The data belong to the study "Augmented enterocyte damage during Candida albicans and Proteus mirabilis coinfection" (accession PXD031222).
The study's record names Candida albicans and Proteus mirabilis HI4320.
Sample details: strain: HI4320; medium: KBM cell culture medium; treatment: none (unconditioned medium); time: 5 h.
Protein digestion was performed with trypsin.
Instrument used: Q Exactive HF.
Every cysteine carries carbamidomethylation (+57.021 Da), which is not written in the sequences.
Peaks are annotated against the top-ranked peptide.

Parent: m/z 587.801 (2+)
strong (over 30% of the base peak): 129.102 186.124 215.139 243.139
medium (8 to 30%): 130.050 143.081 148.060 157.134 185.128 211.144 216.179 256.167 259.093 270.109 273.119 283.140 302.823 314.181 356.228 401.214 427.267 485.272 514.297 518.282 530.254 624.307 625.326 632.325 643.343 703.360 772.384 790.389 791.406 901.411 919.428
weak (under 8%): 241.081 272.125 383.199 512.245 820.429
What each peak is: {"356.228": "internal-GGKI", "256.167": "b3", "790.389": "y8", "632.325": "y6", "143.081": "b2", "148.060": "y1", "259.093": "y2-H2O", "314.181": "internal-AGGK", "772.384": "y8-H2O", "703.360": "y7", "919.428": "y9", "273.119": "internal-SAGG", "518.282": "y4", "130.050": "y1-H2O"}
Ranked matches: {"AAIESAGGKIEE": 0.99}
Modifications: none
Monoisotopic mass: 1173.5877 Da
Bond coverage: 7 of 11
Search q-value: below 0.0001
Source protein: Large ribosomal subunit protein uL15 (rplO, B4F1K3)
Residues: 133-144
Precursor neutral mass: 1173.587 Da
Residues the ladder does not order: K9-E11